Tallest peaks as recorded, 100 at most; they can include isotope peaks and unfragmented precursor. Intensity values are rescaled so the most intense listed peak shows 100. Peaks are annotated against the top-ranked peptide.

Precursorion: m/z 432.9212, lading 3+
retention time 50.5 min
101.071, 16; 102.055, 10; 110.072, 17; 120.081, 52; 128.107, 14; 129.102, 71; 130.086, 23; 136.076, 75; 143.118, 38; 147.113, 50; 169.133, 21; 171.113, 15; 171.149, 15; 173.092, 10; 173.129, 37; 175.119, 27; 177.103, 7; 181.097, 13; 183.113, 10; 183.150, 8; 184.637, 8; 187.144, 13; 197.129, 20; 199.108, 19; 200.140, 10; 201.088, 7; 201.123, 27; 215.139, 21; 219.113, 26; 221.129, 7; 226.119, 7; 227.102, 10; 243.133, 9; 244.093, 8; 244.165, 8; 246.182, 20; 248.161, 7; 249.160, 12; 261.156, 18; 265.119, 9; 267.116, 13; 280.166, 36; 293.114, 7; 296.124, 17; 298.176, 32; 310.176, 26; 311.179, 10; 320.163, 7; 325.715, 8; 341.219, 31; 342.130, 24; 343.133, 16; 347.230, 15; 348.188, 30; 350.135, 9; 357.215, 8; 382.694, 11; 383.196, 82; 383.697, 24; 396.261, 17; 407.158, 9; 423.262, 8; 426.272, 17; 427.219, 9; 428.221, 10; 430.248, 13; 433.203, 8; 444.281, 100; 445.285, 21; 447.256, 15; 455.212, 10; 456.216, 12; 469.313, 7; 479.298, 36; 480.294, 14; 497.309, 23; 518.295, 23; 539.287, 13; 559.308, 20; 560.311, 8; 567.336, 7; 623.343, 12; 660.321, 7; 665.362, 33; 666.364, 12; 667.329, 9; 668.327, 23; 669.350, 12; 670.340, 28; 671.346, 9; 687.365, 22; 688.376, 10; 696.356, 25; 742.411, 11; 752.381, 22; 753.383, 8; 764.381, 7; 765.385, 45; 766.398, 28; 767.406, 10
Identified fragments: imm. Q at 101.071 | y1-18 at 129.102 | y1-17 at 130.086 | y1 at 147.113 | b2-17 at 183.113 | b2 at 200.140 | y2 at 246.182 | b5(2+) at 249.160 | b3-17 at 280.166 | internal PVT at 298.176 | y3 at 347.230 | b4 at 396.261 | y4-18 at 426.272 | y4 at 444.281 | y4 isotope at 445.285 | a5 at 469.313 | b5-18 at 479.298 | b5 at 497.309 | y5 at 559.308 | y5 isotope at 560.311 | y6-17 at 670.340 | y6-17 isotope at 671.346 | y6 at 687.365
Peptide matches:
#1 KAPVTLQDPTVK: near certain
Modifications: none | Elemental formula: C58H101N15O18 | Theoretical neutral mass: 1295.7449 Da | Error: -2.4 ppm | Explained intensity: 31% | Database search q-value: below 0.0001 | Protein match: FAD-binding FR-type domain-containing protein (DPMN_001140, A0A9D4RST1) | Precursor neutral mass: 1295.742 Da

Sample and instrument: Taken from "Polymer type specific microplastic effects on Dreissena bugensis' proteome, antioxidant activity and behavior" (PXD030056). The analysed material came from Dreissena rostriformis bugensis. Sample details: material: digestive gland. Proteolytic enzyme: trypsin. Instrument: Q Exactive HF-X.